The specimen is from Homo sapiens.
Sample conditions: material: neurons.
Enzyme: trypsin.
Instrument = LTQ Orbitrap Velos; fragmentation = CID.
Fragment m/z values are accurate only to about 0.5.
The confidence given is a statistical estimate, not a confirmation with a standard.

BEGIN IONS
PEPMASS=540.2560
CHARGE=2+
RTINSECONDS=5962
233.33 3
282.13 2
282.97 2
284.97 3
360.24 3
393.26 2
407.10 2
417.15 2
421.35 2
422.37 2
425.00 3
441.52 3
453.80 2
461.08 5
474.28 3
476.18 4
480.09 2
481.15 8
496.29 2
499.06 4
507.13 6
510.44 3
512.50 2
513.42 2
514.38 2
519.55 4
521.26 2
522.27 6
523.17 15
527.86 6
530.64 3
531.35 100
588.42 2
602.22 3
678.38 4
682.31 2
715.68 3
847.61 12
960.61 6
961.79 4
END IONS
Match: DPFNPFELT
Confidence: doubtful
Fragment ions:
531.35 → prec-H2O++
847.61 → b7
960.61 → b8
961.79 → b8 M+1
360.24 → b3
233.33 → y2
474.28 → b4
588.42 → y5-H2O